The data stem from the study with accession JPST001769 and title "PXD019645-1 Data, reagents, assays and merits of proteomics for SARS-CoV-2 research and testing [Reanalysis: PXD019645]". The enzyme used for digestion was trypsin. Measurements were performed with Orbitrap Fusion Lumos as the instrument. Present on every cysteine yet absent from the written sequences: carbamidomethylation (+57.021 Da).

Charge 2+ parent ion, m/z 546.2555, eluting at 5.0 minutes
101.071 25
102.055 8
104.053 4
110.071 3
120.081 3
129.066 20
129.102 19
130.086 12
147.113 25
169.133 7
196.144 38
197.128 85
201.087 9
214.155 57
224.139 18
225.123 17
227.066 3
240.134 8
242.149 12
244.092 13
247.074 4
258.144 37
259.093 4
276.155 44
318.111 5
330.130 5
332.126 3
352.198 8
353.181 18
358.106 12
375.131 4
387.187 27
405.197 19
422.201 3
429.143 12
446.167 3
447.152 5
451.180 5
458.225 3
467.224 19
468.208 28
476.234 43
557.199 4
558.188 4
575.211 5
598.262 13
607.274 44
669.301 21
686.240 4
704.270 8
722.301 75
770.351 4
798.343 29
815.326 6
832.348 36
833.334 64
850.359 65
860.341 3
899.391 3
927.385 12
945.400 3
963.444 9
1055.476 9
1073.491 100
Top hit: QIQDMAEEK
P(correct): 0.99
Molecular formula: C44H74N12O18S | Calculated monoisotopic mass: 1090.4965 Da | Cleavages seen: 8 of 8 | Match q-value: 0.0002 | Precursor neutral mass: 1090.496 Da
Ions assigned: 722.30 y6, 850.36 y7, 833.33 y7-NH3, 214.16 a2, 607.27 y5, 276.16 y2, 476.23 y4, 258.14 y2-H2O, 832.35 y7-H2O, 798.34 b7-H2O, 468.21 b4-NH3, 387.19 y3-H2O, 147.11 y1, 101.07 a1, 669.30 b6-H2O, 405.20 y3, 129.10 y1-H2O, 467.22 b4-H2O, 353.18 b3-NH3, 224.14 b2-H2O, 225.12 b2-NH3, 598.26 b5-H2O, 244.09 int(QD), 130.09 y1-NH3, 242.15 b2, 927.39 b8-H2O, 201.09 int(AE), 963.44 y8, 352.20 b3-H2O, 102.06 E immonium, 318.11 int(DMA), 447.15 int(DMAE), 330.13 int(AEE), 375.13 int(QDM), 259.09 int(EE), 247.07 int(DM), 104.05 M immonium, 945.40 b8, 332.13 int(MAE), 446.17 int(QDMA), 458.23 y4-H2O